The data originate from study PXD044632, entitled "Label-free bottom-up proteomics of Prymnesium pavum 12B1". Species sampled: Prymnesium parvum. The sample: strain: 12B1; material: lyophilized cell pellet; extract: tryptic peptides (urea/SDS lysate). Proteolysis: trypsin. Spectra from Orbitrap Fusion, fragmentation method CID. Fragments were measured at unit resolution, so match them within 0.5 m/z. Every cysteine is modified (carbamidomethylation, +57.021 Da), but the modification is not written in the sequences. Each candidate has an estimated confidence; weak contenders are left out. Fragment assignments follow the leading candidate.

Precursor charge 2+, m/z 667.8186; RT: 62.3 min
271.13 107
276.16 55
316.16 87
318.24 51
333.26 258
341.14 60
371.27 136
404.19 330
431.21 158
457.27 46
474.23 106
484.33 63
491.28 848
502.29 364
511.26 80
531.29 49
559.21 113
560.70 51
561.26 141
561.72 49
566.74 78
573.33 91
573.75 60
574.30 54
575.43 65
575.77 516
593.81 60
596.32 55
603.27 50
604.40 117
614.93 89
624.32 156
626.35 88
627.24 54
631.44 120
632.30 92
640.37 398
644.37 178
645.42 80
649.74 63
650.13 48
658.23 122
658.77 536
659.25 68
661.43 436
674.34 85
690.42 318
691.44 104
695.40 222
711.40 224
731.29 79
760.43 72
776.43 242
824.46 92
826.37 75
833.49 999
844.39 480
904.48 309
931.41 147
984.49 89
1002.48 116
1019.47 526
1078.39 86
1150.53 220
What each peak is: 276.16 is y2; 333.26 is y3; 404.19 is y4; 491.28 is y5; 604.40 is y6; 661.43 is y7; 776.43 is y8; 833.49 is y9; 904.48 is y10; 1019.47 is y11; 1150.53 is y12; 575.77 is y12(2+); 316.16 is b3; 431.21 is b4; 502.29 is b5; 559.21 is b6; 674.34 is b7; 731.29 is b8; 844.39 is b9; 931.41 is b10; 1002.48 is b11; 644.37 is y7-17; 566.74 is y12-18(2+); 484.33 is b5-18; 826.37 is b9-18; 984.49 is b11-18; 531.29 is a6; 474.23 is a5 or y5-17; 658.77 is parent-18(2+); 645.42 is y7-17 M+1
Proposed peptide: ALMDAGDGLSAGTR (confident, 99%)
Elemental formula: C53H91N17O21S
Precursor error: -5.2 ppm
Intensity explained: 68%
Bond coverage: 11 of 13
Measured neutral mass: 1333.623 Da
Order not fixed by the main ion series: A1-L2, T13-R14